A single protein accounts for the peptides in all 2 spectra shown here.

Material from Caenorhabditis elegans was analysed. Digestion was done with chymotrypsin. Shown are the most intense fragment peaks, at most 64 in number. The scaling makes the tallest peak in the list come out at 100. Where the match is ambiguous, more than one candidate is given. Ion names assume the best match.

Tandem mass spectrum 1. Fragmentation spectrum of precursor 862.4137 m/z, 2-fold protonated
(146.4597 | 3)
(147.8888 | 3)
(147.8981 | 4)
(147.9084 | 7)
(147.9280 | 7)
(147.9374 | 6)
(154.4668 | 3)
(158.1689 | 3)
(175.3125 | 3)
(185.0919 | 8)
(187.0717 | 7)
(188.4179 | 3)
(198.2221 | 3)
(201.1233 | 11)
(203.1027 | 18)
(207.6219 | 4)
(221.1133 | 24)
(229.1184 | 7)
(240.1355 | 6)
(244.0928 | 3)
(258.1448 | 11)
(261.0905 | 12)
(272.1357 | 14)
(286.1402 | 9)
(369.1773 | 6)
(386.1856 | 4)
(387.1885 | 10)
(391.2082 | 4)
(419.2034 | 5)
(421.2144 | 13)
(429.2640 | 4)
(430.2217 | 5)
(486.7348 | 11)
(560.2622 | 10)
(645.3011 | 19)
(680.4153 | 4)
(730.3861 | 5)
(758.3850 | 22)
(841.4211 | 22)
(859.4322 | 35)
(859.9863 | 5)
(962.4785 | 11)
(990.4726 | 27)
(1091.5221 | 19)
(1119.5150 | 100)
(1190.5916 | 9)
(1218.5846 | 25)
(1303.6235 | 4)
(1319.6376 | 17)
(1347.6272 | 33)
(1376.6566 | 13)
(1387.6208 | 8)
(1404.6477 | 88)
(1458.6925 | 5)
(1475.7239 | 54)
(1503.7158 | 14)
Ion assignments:
221.1133 → y2 +TT
272.1357 → b2 +RD
419.2034 → b3 +F
645.3011 → b5 +PE
758.3850 → b6 +L
859.4322 → b7 +T
430.2217 → b7++
990.4726 → b8 +M
1119.5150 → b9 +E
560.2622 → b9++
1218.5846 → b10 +V
1347.6272 → b11 +E
1404.6477 → b12 +G
1503.7158 → b13 +V
203.1027 → y2-H2O
841.4211 → b7-H2O
421.2144 → b7-H2O++
486.7348 → b8-H2O++
1387.6208 → b12-NH3
391.2082 → a3
730.3861 → a6
962.4785 → a8
1091.5221 → a9
1190.5916 → a10
1319.6376 → a11
1376.6566 → a12
1475.7239 → a13
187.0717 → EG internal
201.1233 → VT internal
229.1184 → EV internal
240.1355 → GVT-H2O internal
258.1448 → GVT internal
261.0905 → ME internal
286.1402 → VEG internal
387.1885 → EGVT internal
Best hit: RDFPELTMEVEGVTT (confidence 0.99)

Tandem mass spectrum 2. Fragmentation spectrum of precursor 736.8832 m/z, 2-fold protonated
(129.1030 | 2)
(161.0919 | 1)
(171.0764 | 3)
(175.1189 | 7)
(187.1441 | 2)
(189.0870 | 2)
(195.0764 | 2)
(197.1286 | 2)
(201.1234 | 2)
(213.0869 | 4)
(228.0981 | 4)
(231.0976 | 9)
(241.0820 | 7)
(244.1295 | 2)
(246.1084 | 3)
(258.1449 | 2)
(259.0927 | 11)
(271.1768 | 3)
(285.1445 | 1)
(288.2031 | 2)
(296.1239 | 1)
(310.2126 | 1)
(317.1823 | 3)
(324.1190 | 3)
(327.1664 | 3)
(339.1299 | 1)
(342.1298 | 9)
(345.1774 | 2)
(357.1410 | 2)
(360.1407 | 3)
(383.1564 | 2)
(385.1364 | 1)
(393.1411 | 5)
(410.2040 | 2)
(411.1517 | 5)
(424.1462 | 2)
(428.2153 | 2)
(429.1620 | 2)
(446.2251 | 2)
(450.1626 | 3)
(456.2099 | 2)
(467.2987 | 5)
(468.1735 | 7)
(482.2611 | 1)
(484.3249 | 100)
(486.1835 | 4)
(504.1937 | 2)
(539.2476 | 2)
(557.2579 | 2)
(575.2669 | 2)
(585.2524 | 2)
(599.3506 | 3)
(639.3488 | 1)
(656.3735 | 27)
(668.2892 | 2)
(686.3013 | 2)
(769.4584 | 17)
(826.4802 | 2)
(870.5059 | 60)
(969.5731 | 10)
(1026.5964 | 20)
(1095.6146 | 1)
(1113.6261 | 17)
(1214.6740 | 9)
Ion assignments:
175.1189 → y1 +R
288.2031 → y2 +L
484.3249 → y4 +PV
599.3506 → y5 +D
656.3735 → y6 +G
769.4584 → y7 +I
870.5059 → y8 +T
969.5731 → y9 +V
1026.5964 → y10 +G
1113.6261 → y11 +S
1214.6740 → y12 +T
259.0927 → b2 +EE
360.1407 → b3 +T
504.1937 → b5 +SG
271.1768 → y2-NH3
467.2987 → y4-NH3
639.3488 → y6-NH3
1095.6146 → y11-H2O
241.0820 → b2-H2O
342.1298 → b3-H2O
429.1620 → b4-H2O
486.1835 → b5-H2O
585.2524 → b6-H2O
686.3013 → b7-H2O
231.0976 → a2
161.0919 → TS-CO internal
171.0764 → TS-H2O internal
189.0870 → TS internal
197.1286 → PV internal
201.1234 → VT internal
213.0869 → DP internal
228.0981 → TSG-H2O internal
244.1295 → SGV internal
246.1084 → TSG internal
258.1449 → GVT internal
310.2126 → PVL internal
345.1774 → TSGV internal
Best hit: EETSGVTIGDPVLR (confidence 0.99)

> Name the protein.
V-type proton ATPase catalytic subunit A (vha-13, Q9XW92).

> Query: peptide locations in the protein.
EETSGVTIGDPVLR (57-70), RDFPELTMEVEGVTT (278-292).

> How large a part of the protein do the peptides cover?
The coverage comes to 29 of 606 residues, or 5%.